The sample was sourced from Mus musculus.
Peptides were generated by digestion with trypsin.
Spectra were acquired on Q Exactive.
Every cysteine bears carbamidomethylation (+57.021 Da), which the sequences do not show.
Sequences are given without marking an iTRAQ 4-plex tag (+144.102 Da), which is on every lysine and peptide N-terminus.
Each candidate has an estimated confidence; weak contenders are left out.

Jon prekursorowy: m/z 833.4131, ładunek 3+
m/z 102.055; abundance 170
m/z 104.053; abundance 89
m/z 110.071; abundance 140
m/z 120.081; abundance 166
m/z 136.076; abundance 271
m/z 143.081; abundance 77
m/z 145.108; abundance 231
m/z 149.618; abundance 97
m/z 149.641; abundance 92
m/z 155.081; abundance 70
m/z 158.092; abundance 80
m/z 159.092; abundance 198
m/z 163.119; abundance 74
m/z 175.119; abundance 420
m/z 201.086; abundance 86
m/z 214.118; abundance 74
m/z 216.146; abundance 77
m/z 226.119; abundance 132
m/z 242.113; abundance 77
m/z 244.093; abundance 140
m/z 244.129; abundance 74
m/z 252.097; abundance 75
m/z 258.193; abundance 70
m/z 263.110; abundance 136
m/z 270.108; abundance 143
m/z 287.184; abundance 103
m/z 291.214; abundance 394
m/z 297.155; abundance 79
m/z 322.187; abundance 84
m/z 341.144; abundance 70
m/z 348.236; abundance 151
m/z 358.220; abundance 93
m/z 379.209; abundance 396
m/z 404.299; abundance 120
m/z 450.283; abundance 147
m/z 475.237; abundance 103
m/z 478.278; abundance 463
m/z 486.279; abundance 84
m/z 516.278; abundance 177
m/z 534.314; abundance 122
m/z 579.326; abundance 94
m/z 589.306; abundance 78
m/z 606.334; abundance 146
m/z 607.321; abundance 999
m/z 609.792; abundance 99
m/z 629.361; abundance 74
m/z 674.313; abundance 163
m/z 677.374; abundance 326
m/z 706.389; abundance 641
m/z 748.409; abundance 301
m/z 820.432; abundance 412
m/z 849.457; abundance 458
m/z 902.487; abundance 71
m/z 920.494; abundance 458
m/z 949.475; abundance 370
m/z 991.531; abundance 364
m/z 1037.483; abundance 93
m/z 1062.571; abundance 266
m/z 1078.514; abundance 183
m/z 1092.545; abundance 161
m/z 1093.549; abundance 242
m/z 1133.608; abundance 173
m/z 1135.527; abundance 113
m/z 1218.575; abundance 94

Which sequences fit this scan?
SFVEVNEEGTEAAAATAANIGFR - very strong, 99%

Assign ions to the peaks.
102.055: immonium E, 120.081: immonium F, 143.081: internal-AA, 145.108: cleaved tag, 158.092: y1-NH3, 175.119: y1, 201.086: internal-EA, 214.118: internal-VN, 226.119: internal-AAT-H2O, 244.093: internal-NE, 244.129: internal-AAT, 322.187: y2, 379.209: b2, 450.283: a3, 478.278: b3, 579.326: a4, 589.306: b4-H2O, 606.334: y5, 607.321: b4, 677.374: y6, 706.389: b5, 748.409: y7, 820.432: b6, 849.457: y8, 902.487: y9-H2O, 920.494: y9, 949.475: b7, 991.531: y10, 1062.571: y11, 1078.514: b8, 1133.608: y12, 1218.575: b10-H2O

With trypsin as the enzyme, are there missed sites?
No, none.

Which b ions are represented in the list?
b2, b3, b4, b5, b6, b7 and b8.

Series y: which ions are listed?
y1, y2, y5, y6, y7, y8, y9, y10, y11 and y12.